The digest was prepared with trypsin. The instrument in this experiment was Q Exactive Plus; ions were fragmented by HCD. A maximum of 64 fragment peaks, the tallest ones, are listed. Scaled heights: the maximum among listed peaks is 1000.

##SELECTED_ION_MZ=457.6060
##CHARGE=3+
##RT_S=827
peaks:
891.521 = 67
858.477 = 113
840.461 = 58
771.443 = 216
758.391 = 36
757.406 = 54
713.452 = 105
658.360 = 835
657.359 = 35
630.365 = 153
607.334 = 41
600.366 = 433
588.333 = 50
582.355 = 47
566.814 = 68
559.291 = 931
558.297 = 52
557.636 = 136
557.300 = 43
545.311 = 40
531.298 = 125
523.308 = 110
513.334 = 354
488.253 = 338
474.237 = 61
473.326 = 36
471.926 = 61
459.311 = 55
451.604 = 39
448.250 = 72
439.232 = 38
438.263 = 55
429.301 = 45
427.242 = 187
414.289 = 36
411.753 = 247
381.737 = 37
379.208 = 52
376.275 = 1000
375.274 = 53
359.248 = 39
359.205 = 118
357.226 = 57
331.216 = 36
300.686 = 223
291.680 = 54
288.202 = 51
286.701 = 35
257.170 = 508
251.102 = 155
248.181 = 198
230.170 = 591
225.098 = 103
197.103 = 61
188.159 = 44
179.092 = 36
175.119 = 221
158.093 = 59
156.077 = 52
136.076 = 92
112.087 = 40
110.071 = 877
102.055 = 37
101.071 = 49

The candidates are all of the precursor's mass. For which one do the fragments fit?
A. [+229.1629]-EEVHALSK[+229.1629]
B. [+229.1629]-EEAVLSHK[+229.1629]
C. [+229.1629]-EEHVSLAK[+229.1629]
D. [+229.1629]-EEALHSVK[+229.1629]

Answer: B ([+229.1629]-EEAVLSHK[+229.1629]). Matches (b and y ions) = 2 for A, 12 for B, 2 for C and 3 for D.

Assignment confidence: 99%
Fragment annotation: 376.275 (y1) | 559.291 (b3) | 110.071 (immonium H) | 658.360 (b4) | 230.170 (cleaved tag) | 257.170 (y2 2+) | 600.366 (y3) | 513.334 (y2) | 488.253 (b2) | 300.686 (y3 2+) | 771.443 (b5) | 630.365 (a4) | 531.298 (a3) | 858.477 (b6) | 713.452 (y4) | 225.098 (SH internal) | 197.103 (SH-CO internal) | 840.461 (b6-H2O) | 357.226 (y4 2+) | 291.680 (y3-H2O 2+) | 582.355 (y3-H2O) | 451.604 (p-H2O 3+) | 359.248 (y1-NH3) | 102.055 (immonium E) | 331.216 (a1)